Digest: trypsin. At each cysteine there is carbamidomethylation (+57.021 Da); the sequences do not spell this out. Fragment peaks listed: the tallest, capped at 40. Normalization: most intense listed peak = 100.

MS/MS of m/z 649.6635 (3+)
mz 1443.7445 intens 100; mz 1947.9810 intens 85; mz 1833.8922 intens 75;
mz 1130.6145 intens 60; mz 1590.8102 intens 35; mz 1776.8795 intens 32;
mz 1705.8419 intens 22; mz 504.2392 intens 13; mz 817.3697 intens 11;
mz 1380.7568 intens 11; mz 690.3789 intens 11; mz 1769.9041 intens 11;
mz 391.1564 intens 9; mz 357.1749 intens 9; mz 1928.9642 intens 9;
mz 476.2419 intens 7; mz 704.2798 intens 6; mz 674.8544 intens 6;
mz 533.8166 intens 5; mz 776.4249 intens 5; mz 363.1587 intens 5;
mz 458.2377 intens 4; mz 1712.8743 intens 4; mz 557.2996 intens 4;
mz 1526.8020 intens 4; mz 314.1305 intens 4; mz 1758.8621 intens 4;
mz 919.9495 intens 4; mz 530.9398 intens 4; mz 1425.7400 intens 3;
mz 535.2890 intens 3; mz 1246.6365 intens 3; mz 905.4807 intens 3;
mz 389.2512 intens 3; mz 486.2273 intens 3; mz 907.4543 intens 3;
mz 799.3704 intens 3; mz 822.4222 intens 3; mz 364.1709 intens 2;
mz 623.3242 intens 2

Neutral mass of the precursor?
1945.969 Da, where the mass equals 3 times (m/z − 1.00728).

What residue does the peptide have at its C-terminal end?
Lysine, i.e. K.

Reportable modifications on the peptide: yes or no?
Yes. Mods: oxidation on M14.

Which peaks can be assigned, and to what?
y5 535.29 | y7 +QL 776.42 | y8 +E 905.48 | y10 +PK 1130.61 | y11++ +D 623.32 | y13 +PT 1443.74 | y14 +F 1590.81 | y15 +D 1705.84 | y16 +A 1776.88 | y17 +G 1833.89 | b4 357.17 | b5 +F 504.24 | b8 +PTD 817.37 | y10-NH3++ 557.30 | y13-H2O 1425.74 | y16-CH4SO 1712.87 | y16-H2O 1758.86 | y17-CH4SO 1769.90 | b5-H2O 486.23 | internal PTD 314.13 | internal GADF 391.16

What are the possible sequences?
IGADFPTDPKEQLM(ox)GAIK
Probability: 0.99

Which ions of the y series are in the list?
y5, y7, y8, y10, y11, y13, y14, y15, y16 and y17.

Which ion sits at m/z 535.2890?
The ion observed at m/z 535.2890 is y5. It represents the last 5 residues (MGAIK), charge 1+.

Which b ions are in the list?
b4, b5 and b8.